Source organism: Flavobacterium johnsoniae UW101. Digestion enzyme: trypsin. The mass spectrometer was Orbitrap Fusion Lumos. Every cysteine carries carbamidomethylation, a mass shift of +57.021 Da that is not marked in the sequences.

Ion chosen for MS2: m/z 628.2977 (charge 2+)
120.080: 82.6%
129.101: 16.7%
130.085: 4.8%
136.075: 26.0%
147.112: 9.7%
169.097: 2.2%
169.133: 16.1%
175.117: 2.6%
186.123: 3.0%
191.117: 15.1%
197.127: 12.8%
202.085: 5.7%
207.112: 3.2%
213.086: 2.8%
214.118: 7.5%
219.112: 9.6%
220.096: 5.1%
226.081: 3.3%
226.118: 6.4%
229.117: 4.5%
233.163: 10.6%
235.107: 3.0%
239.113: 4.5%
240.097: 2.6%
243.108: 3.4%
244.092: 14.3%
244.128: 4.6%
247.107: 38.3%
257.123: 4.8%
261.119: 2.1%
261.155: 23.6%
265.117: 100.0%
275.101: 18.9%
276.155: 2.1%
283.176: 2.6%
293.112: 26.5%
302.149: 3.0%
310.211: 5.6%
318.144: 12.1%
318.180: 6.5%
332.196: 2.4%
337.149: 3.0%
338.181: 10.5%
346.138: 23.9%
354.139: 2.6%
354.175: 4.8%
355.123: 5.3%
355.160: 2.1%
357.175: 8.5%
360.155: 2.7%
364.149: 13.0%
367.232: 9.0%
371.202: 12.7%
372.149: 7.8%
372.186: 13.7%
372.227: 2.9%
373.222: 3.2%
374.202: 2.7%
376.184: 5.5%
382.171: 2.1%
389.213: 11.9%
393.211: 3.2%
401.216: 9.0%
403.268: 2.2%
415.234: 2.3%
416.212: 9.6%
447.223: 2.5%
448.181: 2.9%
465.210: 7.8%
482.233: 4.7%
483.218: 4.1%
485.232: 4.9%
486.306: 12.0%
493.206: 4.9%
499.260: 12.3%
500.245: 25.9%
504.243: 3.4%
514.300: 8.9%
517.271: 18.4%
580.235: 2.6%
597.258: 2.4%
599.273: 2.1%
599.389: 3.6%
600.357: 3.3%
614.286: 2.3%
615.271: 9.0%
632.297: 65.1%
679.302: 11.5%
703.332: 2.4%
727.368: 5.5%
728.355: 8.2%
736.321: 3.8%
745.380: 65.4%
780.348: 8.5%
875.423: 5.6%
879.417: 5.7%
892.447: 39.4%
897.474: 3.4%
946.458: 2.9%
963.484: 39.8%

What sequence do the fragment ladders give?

The precursor sits at m/z 628.2977 with charge 2+, so the neutral mass is 1254.581 Da.

y series from the C-terminal end, starting value H2O + H+ (19.018):
y1 147.112: +128.094 = K
y2 261.155: +114.043 = N
y3 389.213: +128.058 = Q
y4 517.271: +128.058 = Q
y5 632.297: +115.026 = D
y6 745.380: +113.083 = L/I
y7 892.447: +147.067 = F
y8 963.484: +71.037 = A
Between the last y ion and the whole peptide (MH+): 292.10 = a gap, perhaps E + Y

b series (read from the N-terminus; start 1.007, a proton):
b2 293.112: +292.105 = a gap, perhaps E + Y
b3 364.149: +71.037 = A

Putting the steps together: [292.105 Da]AFLDQQNK. This is not a full sequence. L is written for L/I.

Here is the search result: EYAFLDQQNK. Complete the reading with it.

292.105 Da is EY, whose residues add up to 292.106.
The peptide's calculated mass is 1254.588 Da.

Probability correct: 0.99
Labelled peaks:
imm. F	120.080
y1-H2O	129.101
y1-NH3	130.085
imm. Y	136.075
y1	147.112
internal AF-CO	191.117
internal YA-CO	207.112
internal AF	219.112
internal LD	229.117
internal YA	235.107
internal QN	243.108
internal DQ	244.092
y2-NH3	244.128
internal QQ	257.123
y2	261.155
a2	265.117
b2-H2O	275.101
b2	293.112
internal AFL	332.196
b3-H2O	346.138
internal LDQ	357.175
b3	364.149
y3-H2O	371.202
internal DQQ	372.149
y3-NH3	372.186
internal FLD	376.184
internal YAF	382.171
y3	389.213
internal AFLD	447.223
internal LDQQ	485.232
b4-H2O	493.206
y4-H2O	499.260
y4-NH3	500.245
internal FLDQ	504.243
y4	517.271
y5-H2O	614.286
y5-NH3	615.271
y5	632.297
y6-H2O	727.368
y6-NH3	728.355
y6	745.380
y7-NH3	875.423
y7	892.447
y8-NH3	946.458
y8	963.484